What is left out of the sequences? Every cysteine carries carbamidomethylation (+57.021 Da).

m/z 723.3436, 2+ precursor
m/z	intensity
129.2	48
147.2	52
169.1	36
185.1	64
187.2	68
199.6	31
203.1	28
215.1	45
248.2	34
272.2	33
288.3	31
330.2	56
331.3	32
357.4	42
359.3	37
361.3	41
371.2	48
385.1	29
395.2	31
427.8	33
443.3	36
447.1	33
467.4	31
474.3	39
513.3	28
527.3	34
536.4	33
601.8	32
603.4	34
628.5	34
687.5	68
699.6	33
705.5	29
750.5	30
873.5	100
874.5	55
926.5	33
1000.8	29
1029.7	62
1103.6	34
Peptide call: VDDSGVYFDSLTK
Confidence: near certain, 99%
PTMs: none
Elemental formula: C64H96N14O24
Monoisotopic mass: 1444.6722 Da
Error: +0.3 ppm
Matched intensity: 37%
Cleavages seen: 8 of 12
Protein match: Uncharacterized protein DR_1314 (DR_1314, Q9RUR8)
Organism: Deinococcus radiodurans
Measured neutral mass: 1444.673 Da
Residues whose order the peaks leave open: V1-D2, Y7-S10
Peak labels: 129.2 -> y1-18; 147.2 -> y1; 187.2 -> a2; 215.1 -> b2; 248.2 -> y2; 330.2 -> b3; 361.3 -> y3; 474.3 -> b5; 873.5 -> y7; 874.5 -> y7 M+1; 1029.7 -> y9

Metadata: Digestion protease: trypsin. Fragmentation = HCD. Fragment m/z values are accurate only to about 0.5.